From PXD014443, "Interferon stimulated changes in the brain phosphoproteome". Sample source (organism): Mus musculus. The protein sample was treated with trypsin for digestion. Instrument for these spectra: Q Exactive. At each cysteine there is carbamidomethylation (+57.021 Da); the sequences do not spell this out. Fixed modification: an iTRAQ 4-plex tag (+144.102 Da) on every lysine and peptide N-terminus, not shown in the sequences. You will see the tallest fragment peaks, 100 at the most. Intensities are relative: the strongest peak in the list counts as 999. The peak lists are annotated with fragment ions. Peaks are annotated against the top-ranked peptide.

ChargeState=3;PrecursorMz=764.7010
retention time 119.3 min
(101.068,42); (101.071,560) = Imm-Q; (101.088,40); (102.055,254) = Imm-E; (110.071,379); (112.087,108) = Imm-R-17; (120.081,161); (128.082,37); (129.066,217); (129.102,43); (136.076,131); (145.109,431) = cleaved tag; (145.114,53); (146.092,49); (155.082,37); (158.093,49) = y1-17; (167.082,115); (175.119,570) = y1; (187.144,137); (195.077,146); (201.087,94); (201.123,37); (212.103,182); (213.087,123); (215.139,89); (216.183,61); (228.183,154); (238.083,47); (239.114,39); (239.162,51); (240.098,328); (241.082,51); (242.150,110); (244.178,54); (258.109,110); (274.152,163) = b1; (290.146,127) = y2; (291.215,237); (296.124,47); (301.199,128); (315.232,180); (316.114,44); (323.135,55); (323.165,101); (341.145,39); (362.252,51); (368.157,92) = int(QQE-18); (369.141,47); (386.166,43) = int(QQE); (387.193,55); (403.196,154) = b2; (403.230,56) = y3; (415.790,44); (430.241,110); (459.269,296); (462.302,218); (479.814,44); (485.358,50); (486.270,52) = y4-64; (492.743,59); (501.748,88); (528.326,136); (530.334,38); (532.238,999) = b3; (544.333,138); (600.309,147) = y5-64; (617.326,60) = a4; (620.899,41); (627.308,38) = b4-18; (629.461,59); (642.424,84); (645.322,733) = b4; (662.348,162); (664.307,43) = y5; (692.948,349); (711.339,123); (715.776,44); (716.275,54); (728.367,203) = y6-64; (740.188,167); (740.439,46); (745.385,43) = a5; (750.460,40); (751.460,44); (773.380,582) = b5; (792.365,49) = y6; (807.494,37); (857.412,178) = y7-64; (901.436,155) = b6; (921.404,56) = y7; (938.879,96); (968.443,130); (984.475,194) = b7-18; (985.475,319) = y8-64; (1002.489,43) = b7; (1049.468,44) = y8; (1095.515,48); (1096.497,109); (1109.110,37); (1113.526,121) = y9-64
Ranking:
  EEELQQTLQQEQNM(ox)LDR: high
Modified residues: oxidation on M14
Elemental formula: C90[13C]3H154N27[15N]O37S
Calculated mass: 2291.0821 Da
Explained intensity: 49%
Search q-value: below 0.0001
Organism: Mus musculus
Residues whose order the peaks leave open: L8-Q9, N13-M14